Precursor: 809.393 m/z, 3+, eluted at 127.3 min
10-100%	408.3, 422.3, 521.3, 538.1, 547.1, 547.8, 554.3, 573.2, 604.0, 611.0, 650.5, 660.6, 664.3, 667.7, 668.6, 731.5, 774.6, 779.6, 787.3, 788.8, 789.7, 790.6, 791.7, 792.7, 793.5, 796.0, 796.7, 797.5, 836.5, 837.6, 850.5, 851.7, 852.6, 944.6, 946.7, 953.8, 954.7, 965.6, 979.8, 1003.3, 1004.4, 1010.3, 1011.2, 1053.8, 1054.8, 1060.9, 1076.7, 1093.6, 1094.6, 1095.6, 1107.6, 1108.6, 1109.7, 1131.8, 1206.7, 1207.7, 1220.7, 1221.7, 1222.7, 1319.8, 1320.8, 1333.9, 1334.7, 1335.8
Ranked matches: no peptide assigned

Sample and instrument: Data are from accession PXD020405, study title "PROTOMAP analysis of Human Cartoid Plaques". Source species: Homo sapiens. Conditions of this sample: material: carotid atherosclerotic plaque tissue; clinical group: carotid atherosclerosis; method: SDS-PAGE in-gel tryptic digest, label-free LC-MS/MS; fraction: gel band 3. Cleaved with trypsin. Fragmentation | CID. Low-resolution MS/MS; allow 0.5 m/z on fragment masses.